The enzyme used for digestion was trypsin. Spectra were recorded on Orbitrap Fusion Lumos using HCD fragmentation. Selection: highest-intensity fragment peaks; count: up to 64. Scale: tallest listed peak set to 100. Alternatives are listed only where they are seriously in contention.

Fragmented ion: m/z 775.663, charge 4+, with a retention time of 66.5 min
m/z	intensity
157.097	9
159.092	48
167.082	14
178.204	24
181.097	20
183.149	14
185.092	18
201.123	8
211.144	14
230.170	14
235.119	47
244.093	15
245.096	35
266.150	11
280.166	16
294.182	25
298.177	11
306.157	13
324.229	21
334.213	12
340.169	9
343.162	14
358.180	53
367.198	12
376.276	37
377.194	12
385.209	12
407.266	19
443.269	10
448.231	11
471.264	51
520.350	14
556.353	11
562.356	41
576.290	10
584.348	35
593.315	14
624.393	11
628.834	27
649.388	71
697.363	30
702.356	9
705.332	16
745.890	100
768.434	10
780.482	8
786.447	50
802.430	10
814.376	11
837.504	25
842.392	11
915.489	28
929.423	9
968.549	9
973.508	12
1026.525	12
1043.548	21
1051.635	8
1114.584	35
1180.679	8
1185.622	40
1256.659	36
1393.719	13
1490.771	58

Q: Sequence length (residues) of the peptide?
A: Residues: 26.

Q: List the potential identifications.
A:
  M[Oxidation]PILIPSLSWGGEVIPHAAAQEHSWK[TMT6plex] (high)

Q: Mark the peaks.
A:
mz,ion
376.276,y1
562.356,y2
649.388,y3
786.447,y4
915.489,y5
1043.548,y6
1114.584,y7
1185.622,y8
593.315,y8²⁺
1256.659,y9
628.834,y9²⁺
1393.719,y10
697.363,y10²⁺
1490.771,y11
745.890,y11²⁺
802.430,y12²⁺
973.508,y16²⁺
245.096,b2
358.180,b3
471.264,b4
584.348,b5
768.434,b7
968.549,b9
1026.525,y6-NH3
181.097,b2-CH4SO
294.182,b3-CH4SO
340.169,b3-H2O
407.266,b4-CH4SO
520.350,b5-CH4SO
443.269,a4
556.353,a5
157.097,internal PS-CO
167.082,internal PS-H2O
183.149,internal PI-CO
185.092,internal PS
201.123,internal SL
211.144,internal PI
235.119,internal PH
244.093,internal GGE
280.166,internal IPS-H2O
298.177,internal IPS
306.157,internal PHA
324.229,internal PIL
343.162,internal GGEV
377.194,internal PHAA
385.209,internal PSLS
448.231,internal PHAAA
576.290,internal PHAAAQ
159.092,imm W
230.170,cleaved tag

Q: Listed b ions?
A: b2, b3, b4, b5, b7 and b9.